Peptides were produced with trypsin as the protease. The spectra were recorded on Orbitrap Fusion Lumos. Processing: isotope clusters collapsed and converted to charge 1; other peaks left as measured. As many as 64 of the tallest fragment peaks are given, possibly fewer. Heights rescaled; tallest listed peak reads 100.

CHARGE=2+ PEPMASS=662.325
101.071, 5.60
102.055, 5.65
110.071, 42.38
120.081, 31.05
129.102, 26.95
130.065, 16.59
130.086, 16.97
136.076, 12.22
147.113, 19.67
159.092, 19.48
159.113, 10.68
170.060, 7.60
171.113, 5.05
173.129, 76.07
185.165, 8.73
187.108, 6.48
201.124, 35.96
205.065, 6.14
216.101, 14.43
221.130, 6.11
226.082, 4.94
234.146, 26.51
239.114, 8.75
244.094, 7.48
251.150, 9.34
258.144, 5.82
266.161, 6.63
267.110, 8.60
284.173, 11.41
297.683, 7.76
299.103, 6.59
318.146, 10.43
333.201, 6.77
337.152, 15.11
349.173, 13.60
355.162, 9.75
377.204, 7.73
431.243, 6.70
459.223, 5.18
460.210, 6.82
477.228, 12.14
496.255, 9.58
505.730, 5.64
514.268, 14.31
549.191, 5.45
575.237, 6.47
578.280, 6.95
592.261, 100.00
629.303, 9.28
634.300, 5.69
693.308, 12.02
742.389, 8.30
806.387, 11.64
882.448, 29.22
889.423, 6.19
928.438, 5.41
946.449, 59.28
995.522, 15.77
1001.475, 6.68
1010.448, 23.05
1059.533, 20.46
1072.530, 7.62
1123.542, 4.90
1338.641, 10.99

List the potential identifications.
SIIGM[Oxidation]IDM[Oxidation]FHK, probability 99%

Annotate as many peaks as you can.
110.07 is Imm-H | 120.08 is Imm-F | 129.10 is y1-H2O | 130.09 is y1-NH3 | 147.11 is y1 | 173.13 is a2 | 201.12 is b2 | 266.16 is y2-H2O | 284.17 is y2 | 431.24 is y3 | 505.73 is y8^2 | 578.28 is y4 | 693.31 is y5 | 742.39 is y6-CH4SO | 806.39 is y6 | 889.42 is y7-CH4SO | 946.45 is y8-CH4SO | 1010.45 is y8 | 1059.53 is y9-CH4SO | 1123.54 is y9

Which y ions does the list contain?
y1, y2, y3, y4, y5, y6, y8 and y9.

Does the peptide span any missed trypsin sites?
None were missed.

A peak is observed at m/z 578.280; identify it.
At m/z 578.280: y4, corresponding to the last 4 residues (MFHK), charge 1+.

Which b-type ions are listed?
b2.